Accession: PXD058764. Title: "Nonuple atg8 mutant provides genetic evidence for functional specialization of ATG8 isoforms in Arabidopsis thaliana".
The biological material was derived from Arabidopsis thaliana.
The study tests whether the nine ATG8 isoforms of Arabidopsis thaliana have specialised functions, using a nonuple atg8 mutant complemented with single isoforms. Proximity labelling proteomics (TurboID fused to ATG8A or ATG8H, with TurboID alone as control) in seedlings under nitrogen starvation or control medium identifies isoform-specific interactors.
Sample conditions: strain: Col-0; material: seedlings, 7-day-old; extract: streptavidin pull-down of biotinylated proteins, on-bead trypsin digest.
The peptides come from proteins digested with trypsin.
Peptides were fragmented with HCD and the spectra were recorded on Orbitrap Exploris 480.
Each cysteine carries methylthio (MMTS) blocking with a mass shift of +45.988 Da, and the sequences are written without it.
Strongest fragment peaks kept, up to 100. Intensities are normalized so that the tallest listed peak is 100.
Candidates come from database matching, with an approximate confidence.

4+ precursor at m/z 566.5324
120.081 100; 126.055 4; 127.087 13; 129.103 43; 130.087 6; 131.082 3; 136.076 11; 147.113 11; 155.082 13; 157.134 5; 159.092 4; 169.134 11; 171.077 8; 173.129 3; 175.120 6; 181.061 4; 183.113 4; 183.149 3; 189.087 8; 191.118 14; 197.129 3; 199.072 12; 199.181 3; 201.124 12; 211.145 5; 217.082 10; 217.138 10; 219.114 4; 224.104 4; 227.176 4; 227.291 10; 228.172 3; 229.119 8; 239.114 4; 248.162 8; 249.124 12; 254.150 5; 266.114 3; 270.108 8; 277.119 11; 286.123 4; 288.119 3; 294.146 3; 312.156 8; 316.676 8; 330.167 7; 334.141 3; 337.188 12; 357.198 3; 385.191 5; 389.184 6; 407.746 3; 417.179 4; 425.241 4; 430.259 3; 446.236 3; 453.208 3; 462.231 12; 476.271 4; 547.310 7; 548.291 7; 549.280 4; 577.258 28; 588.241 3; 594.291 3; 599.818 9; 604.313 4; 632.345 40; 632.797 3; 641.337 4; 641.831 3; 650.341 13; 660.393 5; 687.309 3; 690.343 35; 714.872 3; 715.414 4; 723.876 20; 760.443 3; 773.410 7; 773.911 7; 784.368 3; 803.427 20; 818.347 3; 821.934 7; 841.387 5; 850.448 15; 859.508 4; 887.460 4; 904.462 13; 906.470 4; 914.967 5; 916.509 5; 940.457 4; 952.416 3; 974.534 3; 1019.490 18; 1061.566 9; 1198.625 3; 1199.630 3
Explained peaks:
120.081: imm. F
129.103: y1-H2O
632.345: y6
723.876: y13++
850.448: y16++
191.118: internal AF-CO
650.341: y12++
155.082: internal GP
127.087: internal GP-CO
199.072: b2-H2O
201.124: internal VT
249.124: internal FT
147.113: y1
169.134: internal PV-CO
277.119: internal FE
217.082: b2
599.818: y11++
1061.566: y10
270.108: b3-H2O
189.087: a2
248.162: y2
316.676: y6++
821.934: y15++
548.291: y15+++
773.911: y14++ 13C
773.410: y14++
389.184: internal GMVT
130.087: y1-NH3
914.967: y17++
385.191: internal PGMV
254.150: y7+++
286.123: internal PGM
219.114: internal AF
183.113: internal VT-H2O
239.114: internal TH
641.337: y12-H2O++
859.508: y8
417.179: b4-H2O
288.119: b3
1199.630: y11 13C
760.443: y7
641.831: y12-NH3++
714.872: y13-H2O++
974.534: y9
228.172: internal VK
1198.625: y11
430.259: y8++
334.141: internal FEG
197.129: internal PV
173.129: internal VT-CO
Call: ESAFEGPVFTHSDVKPGMVTK, 99%
PTMs: none
Chemical formula: C101H155N25O32S
Calculated mass: 2262.0991 Da
Intensity explained: 60%
Cleavages seen: 16 of 20
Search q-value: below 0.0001
Measured neutral mass: 2262.100 Da